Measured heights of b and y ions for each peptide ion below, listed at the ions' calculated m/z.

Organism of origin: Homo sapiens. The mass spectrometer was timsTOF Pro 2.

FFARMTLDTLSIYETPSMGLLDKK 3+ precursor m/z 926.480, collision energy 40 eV
275.208 0.47 (y2)
295.144 0.21 (b2)
390.235 0.28 (y3)
494.778 0.45 (y9++)
503.319 0.60 (y4)
542.268 0.32 (b9++)
545.302 0.37 (y10++)
598.810 0.37 (b10++)
609.824 0.17 (y11++)
616.403 0.33 (y5)
642.326 0.60 (b11++)
673.424 0.17 (y6)
691.355 0.40 (y12++)
698.868 0.48 (b12++)
747.897 0.56 (y13++)
754.370 0.19 (b6)
780.400 0.47 (b13++)
791.413 0.42 (y14++)
804.465 0.45 (y7)
844.921 0.46 (b14++)
847.955 0.04 (y15++)
867.455 0.31 (b7)
891.497 0.18 (y8)
895.445 0.46 (b15++)
898.479 0.41 (y16++)
955.993 0.25 (y17++)
982.482 0.26 (b8)
988.550 1.00 (y9)
1012.535 0.22 (y18++)
1053.008 0.21 (b18++)
1089.597 0.29 (y10)
1196.613 0.30 (b10)
1218.640 0.47 (y11)
1242.148 0.37 (y22++)
1283.645 0.24 (b11)
1381.703 0.11 (y12)
1396.729 0.18 (b12)
1581.819 0.33 (y14)

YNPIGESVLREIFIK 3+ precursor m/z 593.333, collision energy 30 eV
278.114 0.30 (b2)
407.265 0.35 (y3)
520.349 0.18 (y4)
552.842 0.38 (y9++)
617.364 0.47 (y10++)
645.874 0.42 (y11++)
702.417 0.53 (y12++)
750.943 1.00 (y13++)
807.964 0.21 (y14++)
816.443 0.32 (b14++)
860.415 0.32 (b8)
918.577 0.23 (y7)
1290.742 0.05 (y11)

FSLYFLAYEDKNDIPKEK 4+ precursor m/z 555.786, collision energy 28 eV
276.155 0.52 (y2)
348.192 0.27 (b3)
404.250 0.33 (y3)
501.303 0.52 (y4)
543.793 0.48 (y9++)
608.314 0.62 (y10++)
614.387 0.53 (y5)
658.324 0.36 (b5)
689.846 0.75 (y11++)
725.365 1.00 (y12++)
771.408 0.10 (b6)
781.907 0.64 (y13++)
842.445 0.29 (b7)
843.457 0.90 (y7)
855.441 0.59 (y14++)
936.973 0.52 (y15++)
1378.685 0.07 (y11)

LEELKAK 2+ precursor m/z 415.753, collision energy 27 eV
218.150 0.30 (y2)
243.134 0.70 (b2)
346.245 0.32 (y3)
372.177 0.91 (b3)
459.329 0.57 (y4)
588.372 1.00 (y5)
717.414 0.95 (y6)

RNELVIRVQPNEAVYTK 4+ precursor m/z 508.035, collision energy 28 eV
248.160 0.28 (y2)
400.194 0.43 (b3)
411.224 0.24 (y3)
441.269 0.39 (b7++)
490.804 0.24 (b8++)
510.292 0.52 (y4)
513.278 0.24 (b4)
554.833 1.00 (b9++)
581.329 0.15 (y5)
612.346 0.35 (b5)
660.381 0.37 (b11++)
709.394 0.38 (y12++)
710.372 0.19 (y6)
724.902 0.47 (b12++)
725.430 0.20 (b6)
758.928 0.22 (y13++)
809.955 0.23 (b14++)
824.415 0.12 (y7)
921.468 0.20 (y8)

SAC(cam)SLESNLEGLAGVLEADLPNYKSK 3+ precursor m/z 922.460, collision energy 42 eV
319.107 0.50 (b3)
406.139 0.94 (b4)
519.223 0.53 (b5)
582.798 1.00 (y10++)
639.340 0.58 (y11++)
648.266 0.37 (b6)
717.385 0.63 (y13++)
735.298 0.44 (b7)
736.399 0.53 (y6)
752.904 0.50 (y14++)
837.957 0.63 (y16++)
849.341 0.64 (b8)
849.483 0.34 (y7)
902.478 0.62 (y17++)
959.020 0.55 (y18++)
962.425 0.57 (b9)
964.510 0.76 (y8)
1016.042 0.47 (y19++)
1035.547 0.58 (y9)
1059.557 0.99 (y20++)
1124.079 0.71 (y21++)
1164.589 0.58 (y10)
1180.621 0.50 (y22++)
1224.137 0.80 (y23++)
1266.618 0.13 (b24++)
1277.674 0.29 (y11)
1304.152 0.25 (y24++)
1433.763 0.33 (y13)

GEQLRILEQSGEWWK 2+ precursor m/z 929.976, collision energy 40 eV
315.130 1.00 (b3)
519.271 0.51 (y3)
648.314 0.57 (y4)
792.367 0.49 (y6)
920.426 0.56 (y7)
939.526 0.12 (b8)
1067.584 0.06 (b9)
1154.616 0.28 (b10)
1162.553 0.23 (y9)
1211.638 0.42 (b11)
1275.637 0.32 (y10)
1340.680 0.23 (b12)

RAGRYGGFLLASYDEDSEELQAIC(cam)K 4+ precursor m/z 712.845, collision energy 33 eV
307.143 0.46 (y2)
359.691 0.39 (b7++)
420.228 0.60 (y3)
433.225 0.44 (b8++)
489.767 0.51 (b9++)
491.265 0.72 (y4)
539.266 0.45 (y9++)
546.309 0.81 (b10++)
581.828 0.46 (b11++)
619.323 0.65 (y5)
625.344 0.33 (b12++)
706.875 0.46 (b13++)
732.407 0.43 (y6)
764.389 1.00 (b14++)
800.346 0.35 (y13++)
828.910 0.45 (b15++)
861.450 0.17 (y7)
865.443 0.16 (b8)
886.424 0.73 (b16++)
929.940 0.36 (b17++)
990.492 0.13 (y8)
994.461 0.50 (b18++)
1058.982 0.42 (b19++)
1077.525 0.53 (y9)
1115.524 0.22 (b20++)
1162.648 0.17 (b11)
1179.553 0.23 (b21++)
1192.551 0.18 (y10)
1215.072 0.43 (b22++)
1249.680 0.11 (b12)